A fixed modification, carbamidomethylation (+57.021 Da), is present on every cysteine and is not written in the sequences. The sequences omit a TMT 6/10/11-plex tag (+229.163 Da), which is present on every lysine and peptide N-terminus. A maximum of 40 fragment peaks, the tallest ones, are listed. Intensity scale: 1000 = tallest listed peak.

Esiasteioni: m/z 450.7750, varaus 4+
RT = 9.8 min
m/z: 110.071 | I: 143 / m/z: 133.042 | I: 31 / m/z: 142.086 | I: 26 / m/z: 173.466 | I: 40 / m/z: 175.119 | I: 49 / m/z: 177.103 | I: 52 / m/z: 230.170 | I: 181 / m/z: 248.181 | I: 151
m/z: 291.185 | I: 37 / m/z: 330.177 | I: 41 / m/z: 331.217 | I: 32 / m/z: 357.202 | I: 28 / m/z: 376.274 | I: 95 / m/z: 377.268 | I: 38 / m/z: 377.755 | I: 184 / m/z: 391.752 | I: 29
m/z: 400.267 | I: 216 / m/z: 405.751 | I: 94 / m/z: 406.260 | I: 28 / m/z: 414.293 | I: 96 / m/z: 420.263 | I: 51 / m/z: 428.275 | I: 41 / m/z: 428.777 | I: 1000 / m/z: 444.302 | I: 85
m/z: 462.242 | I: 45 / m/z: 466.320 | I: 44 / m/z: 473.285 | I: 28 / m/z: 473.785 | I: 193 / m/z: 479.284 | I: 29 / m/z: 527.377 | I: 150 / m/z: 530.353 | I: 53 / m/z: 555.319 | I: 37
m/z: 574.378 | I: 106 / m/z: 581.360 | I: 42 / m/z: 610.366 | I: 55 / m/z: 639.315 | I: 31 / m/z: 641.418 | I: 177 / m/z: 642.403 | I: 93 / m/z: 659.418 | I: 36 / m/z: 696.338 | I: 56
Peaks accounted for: 230.17 -> whole tag; 110.07 -> imm(H); 574.38 -> y3; 376.27 -> y1; 444.30 -> b2; 610.37 -> y6^2; 530.35 -> y5^2; 466.32 -> y4^2; 581.36 -> b3; 291.19 -> b3^2; 331.22 -> b1; 133.04 -> imm(C(cam))
Call: TIHCQKPTK (prob. 99%)
Modifications: only the fixed ones
Precursor error: +0.7 ppm
Bonds covered: 7 of 8
Protein: DNA-directed RNA polymerase subunit beta'' (rpoC2, Q7PCJ6)
Location: 2459-2467

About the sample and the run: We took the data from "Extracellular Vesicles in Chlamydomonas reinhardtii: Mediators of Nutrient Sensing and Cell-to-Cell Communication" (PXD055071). Sample: Chlamydomonas reinhardtii. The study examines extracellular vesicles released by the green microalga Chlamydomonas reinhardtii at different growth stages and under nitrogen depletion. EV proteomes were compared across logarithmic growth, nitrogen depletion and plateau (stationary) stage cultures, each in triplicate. Sample details: material: extracellular vesicles from culture medium. Protein digestion was performed with trypsin. Measured on Orbitrap Fusion (HCD).